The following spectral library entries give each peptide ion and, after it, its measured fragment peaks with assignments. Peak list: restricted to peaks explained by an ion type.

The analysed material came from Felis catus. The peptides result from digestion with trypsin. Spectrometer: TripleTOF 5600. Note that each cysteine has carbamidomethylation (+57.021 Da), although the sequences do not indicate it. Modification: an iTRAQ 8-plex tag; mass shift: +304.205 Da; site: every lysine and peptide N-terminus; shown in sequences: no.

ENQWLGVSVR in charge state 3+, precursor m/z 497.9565
102.0544 6 imm(E)
112.0872 6 imm(R-NH3)
158.0920 24 y(1)-NH3
159.0900 8 imm(W)
175.1185 51 y(1)
257.1614 10 y(2)-NH3
274.1892 8 y(2)
344.1940 7 y(3)-NH3
361.2175 100 y(3)
517.3135 6 y(5)
521.2849 7 y(9)-NH3(2+)
676.3672 9 b(3)
844.4196 7 b(4)-H2O
862.4292 17 b(4)
975.5128 8 b(5)
Conf.: 0.90

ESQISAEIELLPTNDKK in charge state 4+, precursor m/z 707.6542
305.2114 25 tag ion
434.2571 37 b(1)
451.3135 46 y(1)
521.2877 12 b(2)
621.3423 19 a(3)
631.3257 14 b(3)-H2O
649.3434 100 b(3)
655.9077 19 y(6)(2+)
734.4299 16 a(4)
762.4150 34 b(4)
831.4455 31 b(5)-H2O
849.4623 18 b(5)
902.4797 23 b(6)-H2O
920.4946 24 b(6)
1049.5355 100 b(7)
1291.6794 16 b(9)
Conf.: 0.99

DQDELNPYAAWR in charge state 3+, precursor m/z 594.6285
136.0752 38 imm(Y)
158.0904 18 y(1)-NH3
159.0929 34 imm(W)
175.1188 52 y(1)
245.0769 14 int. DE
332.1618 31 int. PYA
344.1785 22 y(2)-NH3
361.1939 12 y(2)
420.2375 94 b(1)
432.2300 23 y(3)
503.2719 56 y(4)
520.3086 14 a(2)
548.3018 30 b(2)
663.3317 79 b(3)
666.3438 51 y(5)
763.3954 100 y(6)
792.3781 52 b(4)
877.4423 36 y(7)
905.4566 16 b(5)
1019.5043 13 b(6)
Conf.: 0.99

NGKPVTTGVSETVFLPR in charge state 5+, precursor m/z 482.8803
158.0928 12 y(1)-NH3
175.1177 20 y(1)
255.1450 43 y(2)-NH3
272.1718 52 y(2)
280.1651 10 int. PVT-H2O
298.1786 10 int. PVT
305.2109 83 tag ion
385.2527 20 y(3)
454.7885 25 b(3)(2+)
532.3250 100 y(4)
631.3935 23 y(5)
732.4421 27 y(6)
861.4923 10 y(7)
1104.6024 10 y(10)
Conf.: 0.99

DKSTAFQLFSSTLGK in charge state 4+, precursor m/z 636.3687
420.2441 15 b(1)
508.3358 100 y(2)
556.3260 25 b(5)(2+)
621.4274 9 y(3)
629.8635 19 b(6)(2+)
693.9081 14 b(7)(2+)
1012.6188 9 a(4)
1022.5942 20 b(4)-H2O
1040.5991 12 b(4)
1093.6340 12 b(5)-H2O
1386.7720 65 b(7)
1499.8635 7 b(8)
Conf.: 0.99